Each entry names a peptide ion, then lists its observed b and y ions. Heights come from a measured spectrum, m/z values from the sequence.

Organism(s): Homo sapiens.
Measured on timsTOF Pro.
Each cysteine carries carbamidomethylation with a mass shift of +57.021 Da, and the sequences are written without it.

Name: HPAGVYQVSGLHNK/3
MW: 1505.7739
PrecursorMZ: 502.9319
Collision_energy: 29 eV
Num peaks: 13
235.119 53 b(2)
328.180 38 y(6)(2+)
363.178 54 b(4)
398.215 25 y(3)
462.246 72 b(5)
511.299 30 y(4)
568.320 19 y(5)
625.309 100 b(6)
655.352 93 y(6)
753.368 24 b(7)
754.421 60 y(7)
852.436 24 b(8)
882.479 7 y(8)

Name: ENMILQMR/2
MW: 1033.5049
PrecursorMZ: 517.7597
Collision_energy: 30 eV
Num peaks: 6
306.159 58 y(2)
375.133 30 b(3)
434.218 70 y(3)
547.302 100 y(4)
660.386 54 y(5)
791.427 48 y(6)

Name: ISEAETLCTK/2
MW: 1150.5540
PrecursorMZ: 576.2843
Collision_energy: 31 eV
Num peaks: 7
408.191 31 y(3)
521.275 21 y(4)
622.323 100 y(5)
751.365 20 y(6)
822.403 22 y(7)
951.445 35 y(8)
1038.477 20 y(9)

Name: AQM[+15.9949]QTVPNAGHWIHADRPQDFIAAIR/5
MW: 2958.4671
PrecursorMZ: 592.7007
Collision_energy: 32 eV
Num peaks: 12
359.240 65 y(3)
430.277 37 y(4)
475.197 80 b(4)
576.267 100 b(11)(2+)
593.838 77 y(10)(2+)
690.430 79 y(6)
755.400 69 y(13)(2+)
805.457 61 y(7)
811.942 61 y(14)(2+)
904.981 67 y(15)(2+)
1002.022 82 y(17)(2+)
1037.540 68 y(18)(2+)

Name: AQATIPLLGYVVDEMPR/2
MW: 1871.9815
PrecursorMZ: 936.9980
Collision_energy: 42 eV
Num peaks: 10
271.140 100 b(3)
372.188 80 b(4)
485.272 90 b(5)
582.325 67 b(6)
746.350 66 y(6)
845.419 28 y(7)
1028.578 12 b(10)
1065.503 56 y(9)
1388.724 34 y(12)
1601.824 9 b(15)

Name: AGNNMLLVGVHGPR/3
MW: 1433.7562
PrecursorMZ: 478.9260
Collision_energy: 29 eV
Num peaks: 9
417.751 100 y(8)(2+)
466.252 42 y(4)
474.293 52 y(9)(2+)
539.813 75 y(10)(2+)
565.320 33 y(5)
622.342 55 y(6)
721.410 55 y(7)
834.494 34 y(8)
947.578 41 y(9)

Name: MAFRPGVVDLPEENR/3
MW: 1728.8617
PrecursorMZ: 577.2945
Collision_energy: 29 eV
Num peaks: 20
274.127 69 y(4)(2+)
289.162 48 y(2)
322.654 62 y(5)(2+)
330.668 12 b(6)(2+)
418.204 63 y(3)
487.250 65 b(9)(2+)
535.777 86 y(9)(2+)
543.792 29 b(10)(2+)
547.247 55 y(4)
644.300 100 y(5)
660.329 46 b(6)
757.384 32 y(6)
759.397 34 b(7)
764.399 53 y(13)(2+)
799.918 61 y(14)(2+)
858.465 39 b(8)
872.411 64 y(7)
971.479 23 y(8)
973.492 87 b(9)
1224.622 28 y(11)